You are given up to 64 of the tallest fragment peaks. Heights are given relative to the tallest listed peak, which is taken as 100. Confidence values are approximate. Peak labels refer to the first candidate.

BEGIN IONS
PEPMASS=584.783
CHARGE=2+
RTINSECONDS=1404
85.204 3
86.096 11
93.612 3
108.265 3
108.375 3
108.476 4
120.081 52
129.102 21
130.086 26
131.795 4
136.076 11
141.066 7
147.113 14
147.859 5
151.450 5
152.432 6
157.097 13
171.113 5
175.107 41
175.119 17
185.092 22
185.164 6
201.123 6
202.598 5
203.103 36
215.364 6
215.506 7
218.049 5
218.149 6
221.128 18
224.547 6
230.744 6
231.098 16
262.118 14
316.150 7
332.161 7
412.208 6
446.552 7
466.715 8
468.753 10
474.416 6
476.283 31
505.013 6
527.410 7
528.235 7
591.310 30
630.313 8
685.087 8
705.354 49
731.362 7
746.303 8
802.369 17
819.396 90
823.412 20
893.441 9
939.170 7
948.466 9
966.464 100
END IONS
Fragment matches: 86.096 (imm. L/I); 120.081 (imm. F); 175.107 (a2); 175.119 (y1); 185.092 (b2-H2O); 203.103 (b2); 262.118 (int FN); 332.161 (b3-H2O); 476.283 (y4); 591.310 (y5); 705.354 (y6); 802.369 (y7-NH3); 819.396 (y7); 966.464 (y8)
Candidate peptides:
#1 TTFNNDSTIR (0.99)
Modifications: none
Formula: C48H77N15O19
Explained intensity: 59%
Cleavages seen: 6 of 9
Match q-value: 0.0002

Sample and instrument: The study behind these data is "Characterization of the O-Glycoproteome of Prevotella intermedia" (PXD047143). Organism(s): Prevotella intermedia ATCC 25611 = DSM 20706. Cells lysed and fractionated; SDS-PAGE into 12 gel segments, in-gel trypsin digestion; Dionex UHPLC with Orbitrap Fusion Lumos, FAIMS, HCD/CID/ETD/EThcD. The enzyme used for digestion was trypsin. The mass spectrometer was Orbitrap Fusion Lumos.